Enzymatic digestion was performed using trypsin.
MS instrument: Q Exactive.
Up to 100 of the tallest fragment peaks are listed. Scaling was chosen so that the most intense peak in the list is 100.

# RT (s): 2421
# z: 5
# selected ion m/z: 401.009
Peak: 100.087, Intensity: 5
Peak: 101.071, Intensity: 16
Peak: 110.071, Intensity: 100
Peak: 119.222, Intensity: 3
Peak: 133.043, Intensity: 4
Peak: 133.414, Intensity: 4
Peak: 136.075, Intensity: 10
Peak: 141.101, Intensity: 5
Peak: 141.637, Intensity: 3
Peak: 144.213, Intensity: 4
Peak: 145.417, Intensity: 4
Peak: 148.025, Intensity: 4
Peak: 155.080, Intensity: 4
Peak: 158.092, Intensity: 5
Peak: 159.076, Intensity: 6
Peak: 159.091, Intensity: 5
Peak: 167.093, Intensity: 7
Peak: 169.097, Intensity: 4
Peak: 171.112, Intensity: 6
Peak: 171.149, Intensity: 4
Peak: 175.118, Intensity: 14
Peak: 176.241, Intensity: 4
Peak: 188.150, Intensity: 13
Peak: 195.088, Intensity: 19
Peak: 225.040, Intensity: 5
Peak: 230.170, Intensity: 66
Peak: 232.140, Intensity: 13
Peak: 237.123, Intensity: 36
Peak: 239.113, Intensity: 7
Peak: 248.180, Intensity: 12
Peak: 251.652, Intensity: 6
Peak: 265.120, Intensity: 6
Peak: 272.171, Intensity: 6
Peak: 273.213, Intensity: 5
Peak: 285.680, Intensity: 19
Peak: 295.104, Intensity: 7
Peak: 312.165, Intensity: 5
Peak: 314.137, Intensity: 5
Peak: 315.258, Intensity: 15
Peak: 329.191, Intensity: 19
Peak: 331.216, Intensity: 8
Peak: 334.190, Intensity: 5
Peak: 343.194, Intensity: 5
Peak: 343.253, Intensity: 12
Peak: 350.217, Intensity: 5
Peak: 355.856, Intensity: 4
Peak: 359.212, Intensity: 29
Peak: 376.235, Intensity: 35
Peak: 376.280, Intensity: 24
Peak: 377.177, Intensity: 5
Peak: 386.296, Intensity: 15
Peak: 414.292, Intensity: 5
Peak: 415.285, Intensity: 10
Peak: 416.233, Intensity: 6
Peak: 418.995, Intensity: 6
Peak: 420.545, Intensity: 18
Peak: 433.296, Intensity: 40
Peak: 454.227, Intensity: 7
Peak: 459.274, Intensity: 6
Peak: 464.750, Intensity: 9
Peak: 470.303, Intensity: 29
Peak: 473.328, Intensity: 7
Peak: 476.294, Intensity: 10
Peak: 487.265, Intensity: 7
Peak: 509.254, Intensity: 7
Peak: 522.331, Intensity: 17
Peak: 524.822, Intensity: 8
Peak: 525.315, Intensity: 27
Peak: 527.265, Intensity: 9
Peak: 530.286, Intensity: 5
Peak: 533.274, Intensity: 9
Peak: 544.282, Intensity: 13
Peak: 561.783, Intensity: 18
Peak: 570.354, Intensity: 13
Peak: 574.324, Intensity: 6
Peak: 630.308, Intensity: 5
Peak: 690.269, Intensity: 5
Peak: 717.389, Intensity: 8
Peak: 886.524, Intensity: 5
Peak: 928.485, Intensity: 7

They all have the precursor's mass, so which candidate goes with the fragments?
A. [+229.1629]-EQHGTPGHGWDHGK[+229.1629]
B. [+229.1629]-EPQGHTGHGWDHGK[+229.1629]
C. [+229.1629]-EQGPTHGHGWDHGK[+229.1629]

Answer: C

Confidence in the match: confident, 99%
Peak annotations:
mz,ion
101.07,imm. Q
110.07,imm. H
159.09,imm. W
230.17,tag ion
285.68,y3^2
331.22,a1
334.19,y4-18^2
343.19,y4^2
355.86,y7^3
359.21,b1
376.28,y1
415.29,y2-18
420.55,y9^3
433.30,y2
454.23,y10^3
459.27,a2
464.75,y6^2
487.27,b2
527.27,b3-17
533.27,y7^2
544.28,b3
561.78,y8^2
570.35,y3
630.31,y9^2
928.49,y6